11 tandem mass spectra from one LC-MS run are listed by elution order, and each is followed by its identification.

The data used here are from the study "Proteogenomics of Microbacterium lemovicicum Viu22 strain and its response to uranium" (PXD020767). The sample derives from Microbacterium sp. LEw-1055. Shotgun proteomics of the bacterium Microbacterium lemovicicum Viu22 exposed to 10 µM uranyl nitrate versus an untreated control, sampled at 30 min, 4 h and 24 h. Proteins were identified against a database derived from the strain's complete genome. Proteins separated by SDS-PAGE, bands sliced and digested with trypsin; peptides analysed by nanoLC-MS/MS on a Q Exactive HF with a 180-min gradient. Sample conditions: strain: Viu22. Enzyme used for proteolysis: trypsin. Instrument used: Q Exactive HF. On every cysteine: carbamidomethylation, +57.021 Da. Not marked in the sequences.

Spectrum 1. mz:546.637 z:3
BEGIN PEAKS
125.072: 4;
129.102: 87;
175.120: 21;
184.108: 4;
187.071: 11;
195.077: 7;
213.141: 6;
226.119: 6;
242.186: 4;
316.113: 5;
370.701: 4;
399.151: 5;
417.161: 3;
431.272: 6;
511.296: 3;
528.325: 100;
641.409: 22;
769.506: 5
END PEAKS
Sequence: NPQTGEEIKIPAGKR
ID confidence: probable, 90%
Other possibilities: nothing close
Annotated peaks: 175.120 y1, 184.108 a2, 187.071 int GE, 195.077 b2-NH3, 226.119 int PQ, 242.186 int IK, 316.113 int GEE, 417.161 int TGEE, 431.272 y4, 511.296 y5-NH3, 528.325 y5, 641.409 y6, 769.506 y7

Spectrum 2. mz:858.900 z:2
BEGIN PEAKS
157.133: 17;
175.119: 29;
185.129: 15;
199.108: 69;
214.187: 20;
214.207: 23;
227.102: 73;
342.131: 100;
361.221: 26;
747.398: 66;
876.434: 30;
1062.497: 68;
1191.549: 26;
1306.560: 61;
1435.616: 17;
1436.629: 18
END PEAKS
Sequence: LAPEDEGEEGESISVR
ID confidence: confident, 99%
Other possibilities: nothing close
Annotated peaks: 157.133 a2, 175.119 y1, 185.129 b2, 199.108 int PE-CO, 227.102 int PE, 342.131 int PED, 361.221 y3, 747.398 y7, 876.434 y8, 1062.497 y10, 1191.549 y11, 1306.560 y12, 1435.616 y13, 1436.629 y13+i

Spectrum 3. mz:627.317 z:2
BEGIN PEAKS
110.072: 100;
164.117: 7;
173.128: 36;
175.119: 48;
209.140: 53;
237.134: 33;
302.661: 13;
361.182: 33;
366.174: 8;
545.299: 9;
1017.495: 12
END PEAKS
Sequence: HVEILWDGER
ID confidence: probable, 90%
Other possibilities: nothing close
Annotated peaks: 110.072 H immonium, 175.119 y1, 209.140 a2, 237.134 b2, 361.182 y3, 366.174 b3, 1017.495 y8

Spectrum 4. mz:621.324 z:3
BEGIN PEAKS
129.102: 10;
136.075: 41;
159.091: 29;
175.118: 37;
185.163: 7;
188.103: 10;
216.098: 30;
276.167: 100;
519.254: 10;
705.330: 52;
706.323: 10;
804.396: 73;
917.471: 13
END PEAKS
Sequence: NTGKPVYNAIVWQDTR
ID confidence: probable, 90%
Other possibilities: nothing close
Annotated peaks: 136.075 Y immonium, 159.091 W immonium, 175.118 y1, 188.103 a2, 216.098 b2, 276.167 y2, 519.254 y4, 705.330 y5, 804.396 y6, 917.471 y7

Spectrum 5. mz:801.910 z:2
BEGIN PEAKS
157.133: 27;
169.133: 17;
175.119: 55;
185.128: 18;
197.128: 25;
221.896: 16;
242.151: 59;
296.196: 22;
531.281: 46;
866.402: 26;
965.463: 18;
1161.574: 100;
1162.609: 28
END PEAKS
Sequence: ALGAEPVVYGDGLADR
ID confidence: probable, 90%
Other possibilities: nothing close
Annotated peaks: 157.133 a2, 169.133 int PV-CO, 175.119 y1, 185.128 b2, 197.128 int PV, 242.151 b3, 296.196 int PVV, 531.281 y5, 866.402 y8, 965.463 y9, 1161.574 y11

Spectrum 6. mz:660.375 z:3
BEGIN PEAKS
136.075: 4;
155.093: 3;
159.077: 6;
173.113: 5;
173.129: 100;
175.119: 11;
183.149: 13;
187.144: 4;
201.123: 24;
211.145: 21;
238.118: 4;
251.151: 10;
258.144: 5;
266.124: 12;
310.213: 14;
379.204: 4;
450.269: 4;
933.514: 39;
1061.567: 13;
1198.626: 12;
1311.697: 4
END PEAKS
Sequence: SLGTPLVIHQPAYSILNR
ID confidence: probable, 90%
Other possibilities: nothing close
Annotated peaks: 136.075 Y immonium, 159.077 int GT, 173.129 a2, 175.119 y1, 183.149 int PL-CO, 201.123 b2, 211.145 int PL, 251.151 int IH, 258.144 b3, 266.124 int HQ, 310.213 int PLV, 933.514 y8, 1061.567 y9, 1198.626 y10

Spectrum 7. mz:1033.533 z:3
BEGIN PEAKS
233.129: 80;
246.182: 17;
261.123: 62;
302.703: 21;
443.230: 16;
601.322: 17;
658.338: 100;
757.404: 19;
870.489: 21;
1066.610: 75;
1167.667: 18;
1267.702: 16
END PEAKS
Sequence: ETPTADQKLDDGTPYISVTPVLVGPEEVK
ID confidence: probable, 90%
Other possibilities: nothing close
Annotated peaks: 233.129 int PY-CO, 246.182 y2, 261.123 int PY, 601.322 y5, 658.338 y6, 757.404 y7, 870.489 y8, 1066.610 y10, 1167.667 y11

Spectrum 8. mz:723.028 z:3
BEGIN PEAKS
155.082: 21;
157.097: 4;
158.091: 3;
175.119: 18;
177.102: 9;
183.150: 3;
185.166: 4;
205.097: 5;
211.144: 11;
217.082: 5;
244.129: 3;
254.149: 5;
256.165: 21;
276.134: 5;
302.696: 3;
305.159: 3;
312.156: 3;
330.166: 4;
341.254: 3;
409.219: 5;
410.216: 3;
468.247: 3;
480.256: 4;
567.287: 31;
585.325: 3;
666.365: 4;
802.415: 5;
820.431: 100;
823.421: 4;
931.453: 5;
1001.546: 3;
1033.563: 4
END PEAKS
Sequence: VGVISELDDSGFQPGVSASFR
ID confidence: probable, 90%
Other possibilities: nothing close
Annotated peaks: 155.082 int PG, 157.097 b2, 158.091 y1-NH3, 175.119 y1, 177.102 int GF-CO, 205.097 int GF, 217.082 int SE, 244.129 int GVS, 254.149 int PGV, 256.165 b3, 276.134 int FQ, 305.159 y2-NH3, 312.156 int ISE-H2O, 330.166 int ISE, 409.219 y3, 480.256 y4, 567.287 y5, 585.325 b6, 802.415 y8-H2O, 820.431 y8

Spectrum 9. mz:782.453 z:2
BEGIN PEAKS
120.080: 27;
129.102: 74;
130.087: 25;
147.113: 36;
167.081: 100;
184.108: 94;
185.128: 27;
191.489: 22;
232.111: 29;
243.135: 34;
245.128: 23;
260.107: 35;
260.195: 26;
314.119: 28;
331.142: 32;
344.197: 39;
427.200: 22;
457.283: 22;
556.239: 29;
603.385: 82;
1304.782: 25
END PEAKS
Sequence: QMALELFKPFVIK
ID confidence: probable, 90%
Other possibilities: nothing close
Annotated peaks: 120.080 F immonium, 129.102 y1-H2O, 130.087 y1-NH3, 147.113 y1, 185.128 int AL, 232.111 a2, 243.135 int LE, 245.128 int PF, 260.107 b2, 260.195 y2, 314.119 b3-NH3, 331.142 b3, 344.197 int PFV, 427.200 b4-NH3, 556.239 b5-NH3, 603.385 y5, 1304.782 y11

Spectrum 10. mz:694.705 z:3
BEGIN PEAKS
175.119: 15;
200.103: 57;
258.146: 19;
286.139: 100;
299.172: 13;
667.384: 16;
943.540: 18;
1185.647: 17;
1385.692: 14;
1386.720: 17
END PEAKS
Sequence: DGLIAQVAENGAYLHELLR
ID confidence: probable, 90%
Other possibilities: nothing close
Annotated peaks: 175.119 y1, 200.103 int AQ, 258.146 a3, 286.139 b3, 299.172 int AQV, 667.384 y5, 943.540 y7, 1185.647 y10, 1385.692 y12

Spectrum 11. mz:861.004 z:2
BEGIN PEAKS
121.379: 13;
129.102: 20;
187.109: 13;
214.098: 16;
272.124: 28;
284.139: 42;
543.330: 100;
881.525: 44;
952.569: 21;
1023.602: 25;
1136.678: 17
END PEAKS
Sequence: GVDVTLLAAPIGAPWLK
ID confidence: probable, 90%
Other possibilities: nothing close
Annotated peaks: 129.102 a2, 272.124 b3, 284.139 int PW, 543.330 y4, 881.525 y8, 952.569 y9, 1023.602 y10, 1136.678 y11